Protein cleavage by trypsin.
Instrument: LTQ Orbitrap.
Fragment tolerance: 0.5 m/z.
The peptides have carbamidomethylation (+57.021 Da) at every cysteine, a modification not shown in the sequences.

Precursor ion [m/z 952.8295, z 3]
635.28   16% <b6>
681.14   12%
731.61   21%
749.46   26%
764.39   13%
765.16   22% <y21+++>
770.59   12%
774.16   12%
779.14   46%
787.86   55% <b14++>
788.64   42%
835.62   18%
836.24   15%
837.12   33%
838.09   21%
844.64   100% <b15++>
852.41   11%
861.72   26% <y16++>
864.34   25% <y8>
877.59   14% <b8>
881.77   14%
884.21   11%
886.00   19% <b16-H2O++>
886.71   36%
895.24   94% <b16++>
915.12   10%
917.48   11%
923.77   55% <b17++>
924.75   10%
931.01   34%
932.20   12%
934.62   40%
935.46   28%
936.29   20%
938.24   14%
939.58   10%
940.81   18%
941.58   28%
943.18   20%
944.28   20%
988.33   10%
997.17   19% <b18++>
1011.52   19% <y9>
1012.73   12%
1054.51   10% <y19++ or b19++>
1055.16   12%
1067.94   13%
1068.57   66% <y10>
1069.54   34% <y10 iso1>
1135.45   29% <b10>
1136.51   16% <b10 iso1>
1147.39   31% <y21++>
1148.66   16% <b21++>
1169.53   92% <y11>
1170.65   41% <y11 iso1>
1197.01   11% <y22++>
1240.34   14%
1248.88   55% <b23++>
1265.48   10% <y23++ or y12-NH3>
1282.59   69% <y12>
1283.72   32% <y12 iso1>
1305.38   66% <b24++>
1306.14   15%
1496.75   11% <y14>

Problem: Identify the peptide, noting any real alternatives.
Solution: {"NVNHVANKEEPQTIITGFDTSTVITK": 0.99}

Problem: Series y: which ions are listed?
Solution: y8, y9, y10, y11, y12, y14, y16, y21 and y22.

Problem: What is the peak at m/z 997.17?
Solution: m/z 997.17 is assigned as b18++, that is, the first 18 residues (NVNHVANKEEPQTIITGF), charge 2+.

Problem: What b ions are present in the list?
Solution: b6, b8, b10, b14, b15, b16, b17, b18, b21, b23 and b24.